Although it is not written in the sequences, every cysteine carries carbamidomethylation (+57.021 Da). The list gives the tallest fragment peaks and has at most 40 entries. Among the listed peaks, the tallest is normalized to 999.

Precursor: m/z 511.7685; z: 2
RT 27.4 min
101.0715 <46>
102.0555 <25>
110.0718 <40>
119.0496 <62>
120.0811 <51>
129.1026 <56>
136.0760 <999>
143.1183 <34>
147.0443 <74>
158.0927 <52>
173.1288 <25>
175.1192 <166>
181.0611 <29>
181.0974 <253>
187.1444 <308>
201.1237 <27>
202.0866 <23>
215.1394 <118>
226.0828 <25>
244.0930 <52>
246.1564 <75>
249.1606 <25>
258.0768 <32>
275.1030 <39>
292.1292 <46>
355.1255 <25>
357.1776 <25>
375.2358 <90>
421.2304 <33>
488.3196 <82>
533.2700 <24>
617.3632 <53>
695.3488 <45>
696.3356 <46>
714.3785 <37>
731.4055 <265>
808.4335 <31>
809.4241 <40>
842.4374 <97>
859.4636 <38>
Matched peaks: 136.0760 -> Y immonium, 731.4055 -> y6, 175.1192 -> y1, 842.4374 -> y7-NH3, 375.2358 -> y3, 488.3196 -> y4, 617.3632 -> y5, 244.0930 -> internal NE, 158.0927 -> y1-NH3, 292.1292 -> b2, 101.0715 -> Q immonium, 275.1030 -> b2-NH3, 859.4636 -> y7, 714.3785 -> y6-NH3, 421.2304 -> y7-H2O++, 201.1237 -> internal LS, 102.0555 -> E immonium, 226.0828 -> internal NE-H2O, 173.1288 -> internal LS-CO, 357.1776 -> internal NEL
ID: YQNELSLR, confident
Theoretical neutral mass: 1021.5193 Da
Share of listed intensity explained: 62%
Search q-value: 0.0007
Precursor neutral mass: 1021.522 Da

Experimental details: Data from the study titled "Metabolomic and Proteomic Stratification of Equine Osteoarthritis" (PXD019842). The sample material stems from Equus caballus. Experimental condition: material: synovial fluid; extract: native (no depletion). Cleaved with trypsin. Source instrument: Q Exactive.